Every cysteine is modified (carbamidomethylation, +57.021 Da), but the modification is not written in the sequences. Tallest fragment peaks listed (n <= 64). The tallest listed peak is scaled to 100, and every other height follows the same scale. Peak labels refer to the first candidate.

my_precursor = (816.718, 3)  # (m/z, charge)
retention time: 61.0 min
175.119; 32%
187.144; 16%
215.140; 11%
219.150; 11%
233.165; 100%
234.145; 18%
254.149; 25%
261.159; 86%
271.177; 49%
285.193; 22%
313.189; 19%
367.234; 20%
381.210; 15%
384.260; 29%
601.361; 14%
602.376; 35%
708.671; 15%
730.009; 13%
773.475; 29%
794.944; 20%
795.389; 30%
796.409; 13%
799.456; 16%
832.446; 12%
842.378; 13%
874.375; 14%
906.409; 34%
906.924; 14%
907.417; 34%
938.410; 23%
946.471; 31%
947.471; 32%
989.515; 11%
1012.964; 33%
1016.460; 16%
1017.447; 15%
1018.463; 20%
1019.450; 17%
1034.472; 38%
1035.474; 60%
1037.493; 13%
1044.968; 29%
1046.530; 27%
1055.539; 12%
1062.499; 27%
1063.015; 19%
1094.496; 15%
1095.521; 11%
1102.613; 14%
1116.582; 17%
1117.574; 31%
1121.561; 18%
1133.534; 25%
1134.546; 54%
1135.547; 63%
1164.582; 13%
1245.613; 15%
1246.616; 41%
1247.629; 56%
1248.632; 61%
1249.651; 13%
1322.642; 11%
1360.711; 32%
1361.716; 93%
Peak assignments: y(2) (234.145), y(3) (381.210), y(6) (795.389), y(8) (1055.539), y(14)^2+ (874.375), y(15)^2+ (938.410), y(17)^2+ (1016.460), y(18)^2+ (1044.968), y(19)^2+ (1094.496), b(2) (261.159), b(18)^2+ (1034.472), y(8)-H2O (1037.493), y(15)-CH4SO^2+ (906.409), y(18)-CH4SO^2+ (1012.964), y(19)-CH4SO^2+ (1062.499), a(2) (233.165), int. GVK (285.193), int. VGGV (313.189)
Possible peptides: {"LFVGGVKDDMSEDM[Oxidation]IREEFSK": "85%", "LFVGGVKDDM[Oxidation]SEDMIREEFSK": "5%"}
Too few site-determining ions to place the modification firmly.
Chemical formula: C105H166N26O37S2; Theoretical neutral mass: 2447.1349 Da; Share of listed intensity explained: 31%; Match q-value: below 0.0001; From protein: RRM domain-containing protein (DPMN_017848, A0A9D4S7U8); Species: Dreissena polymorpha; Precursor neutral mass: 2447.132 Da

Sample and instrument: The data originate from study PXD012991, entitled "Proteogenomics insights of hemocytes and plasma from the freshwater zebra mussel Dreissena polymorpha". Organism(s): Dreissena polymorpha. Proteolysis: trypsin. Acquired on Q Exactive.